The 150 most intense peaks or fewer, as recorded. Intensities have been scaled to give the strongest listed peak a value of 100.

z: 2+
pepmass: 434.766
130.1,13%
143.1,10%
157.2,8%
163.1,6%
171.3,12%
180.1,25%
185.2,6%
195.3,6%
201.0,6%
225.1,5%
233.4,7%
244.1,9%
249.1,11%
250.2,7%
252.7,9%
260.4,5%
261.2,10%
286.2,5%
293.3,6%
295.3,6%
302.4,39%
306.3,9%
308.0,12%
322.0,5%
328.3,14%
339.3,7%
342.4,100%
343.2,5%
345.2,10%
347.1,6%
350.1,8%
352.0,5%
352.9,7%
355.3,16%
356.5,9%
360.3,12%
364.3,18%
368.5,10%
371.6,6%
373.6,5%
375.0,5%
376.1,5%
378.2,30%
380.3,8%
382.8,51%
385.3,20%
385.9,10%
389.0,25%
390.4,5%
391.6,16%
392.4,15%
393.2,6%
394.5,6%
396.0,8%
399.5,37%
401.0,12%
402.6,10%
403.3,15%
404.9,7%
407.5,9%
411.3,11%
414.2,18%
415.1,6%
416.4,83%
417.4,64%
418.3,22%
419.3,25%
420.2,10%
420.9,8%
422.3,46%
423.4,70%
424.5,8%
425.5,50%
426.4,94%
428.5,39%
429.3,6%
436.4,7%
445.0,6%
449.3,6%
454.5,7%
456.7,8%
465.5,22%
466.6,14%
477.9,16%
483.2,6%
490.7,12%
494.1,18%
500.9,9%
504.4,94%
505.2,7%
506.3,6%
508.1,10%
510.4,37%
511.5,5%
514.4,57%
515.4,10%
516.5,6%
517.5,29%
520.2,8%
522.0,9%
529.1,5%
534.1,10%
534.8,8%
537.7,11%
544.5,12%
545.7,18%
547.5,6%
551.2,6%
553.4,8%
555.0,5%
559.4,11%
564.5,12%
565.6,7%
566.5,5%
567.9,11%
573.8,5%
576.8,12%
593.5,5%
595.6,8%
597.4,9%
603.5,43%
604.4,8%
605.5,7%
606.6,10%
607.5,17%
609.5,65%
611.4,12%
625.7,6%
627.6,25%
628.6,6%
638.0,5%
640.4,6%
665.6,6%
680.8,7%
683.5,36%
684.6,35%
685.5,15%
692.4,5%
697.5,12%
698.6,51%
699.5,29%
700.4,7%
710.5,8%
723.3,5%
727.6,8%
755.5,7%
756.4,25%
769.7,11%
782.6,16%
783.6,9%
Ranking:
1) VAAIELPR (95%)
Elemental formula: C39H69N11O11
Monoisotopic mass: 867.5178 Da
Precursor neutral mass: 867.517 Da
Order not shown by the fragments: P7-R8
Assignments: y4+ 514.4; y6+ 698.6; y6+ isotope 699.5; y5+ 627.6; y3+ 385.3; b4+ 355.3; b2+ 171.3; y7+ 769.7; y4+ isotope 515.4; b6+ 597.4; y5+ isotope 628.6

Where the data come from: The sample was sourced from Selaginella moellendorffii. Experimental condition: run type: fraction series; material: green tissue; extract: native protein extract, size exclusion chromatography; fraction: SEC fraction 03. Proteolytic enzyme: trypsin. The instrument in this experiment was Orbitrap Fusion Lumos. MS2 resolution: low (0.5 m/z tolerance).